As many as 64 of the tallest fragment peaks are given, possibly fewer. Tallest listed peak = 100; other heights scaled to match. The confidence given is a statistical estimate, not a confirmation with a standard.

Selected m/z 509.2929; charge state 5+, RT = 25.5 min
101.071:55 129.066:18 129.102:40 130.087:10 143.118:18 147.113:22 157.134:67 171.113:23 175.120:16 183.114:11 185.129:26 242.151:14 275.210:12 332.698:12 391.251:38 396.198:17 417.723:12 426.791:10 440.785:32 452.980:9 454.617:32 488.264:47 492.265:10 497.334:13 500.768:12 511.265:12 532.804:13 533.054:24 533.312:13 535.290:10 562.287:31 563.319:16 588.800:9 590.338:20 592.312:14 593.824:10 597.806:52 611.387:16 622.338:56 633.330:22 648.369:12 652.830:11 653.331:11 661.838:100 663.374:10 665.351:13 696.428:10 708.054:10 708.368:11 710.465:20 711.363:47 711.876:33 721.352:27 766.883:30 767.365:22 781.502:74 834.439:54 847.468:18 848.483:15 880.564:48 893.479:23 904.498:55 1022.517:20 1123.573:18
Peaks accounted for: 147.113 (y1) | 275.210 (y2) | 663.374 (y5) | 893.479 (y7) | 1022.517 (y8) | 1123.573 (y9) | 562.287 (y9 2+) | 597.806 (y10 2+) | 633.330 (y11 2+) | 661.838 (y12 2+) | 711.363 (y13 2+) | 185.129 (b2) | 611.387 (b7) | 710.465 (b8) | 781.502 (b9) | 391.251 (b9 2+) | 880.564 (b10) | 440.785 (b10 2+) | 497.334 (b11 2+) | 129.102 (y1-H2O) | 130.087 (y1-NH3) | 588.800 (y10-H2O 2+) | 652.830 (y12-H2O 2+) | 653.331 (y12-NH3 2+) | 766.883 (y14-NH3 2+) | 157.134 (a2) | 129.066 (int. AG) | 143.118 (int. VA-CO) | 171.113 (int. VA) | 242.151 (int. IQ) | 101.071 (imm Q)
Suggested sequence: LAKLAGGVAVIQVGAATETEMKEKK
Conf.: 99%
Modifications: none; Calculated mass: 2541.4200 Da; Mass error: +3.2 ppm; Matched intensity: 59%; Backbone bonds with an ion: 16 of 24; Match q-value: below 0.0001; Measured neutral mass: 2541.428 Da; Order not fixed by the main ion series: L1-A2, K3-G7, T19-E20, M21-E23

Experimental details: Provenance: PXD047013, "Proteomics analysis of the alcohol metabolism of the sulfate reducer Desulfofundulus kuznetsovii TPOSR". The material is from Desulfofundulus sp. TPOSR. Sample details: strain: TPOSR (DSM 110707); genome: GCF_011393055.1; material: cells; treatment: lactate (20 mM) as electron donor; time: mid-exponential phase. The peptides result from digestion with trypsin. For these measurements the instrument was Orbitrap Exploris 480 and fragmentation was done by HCD.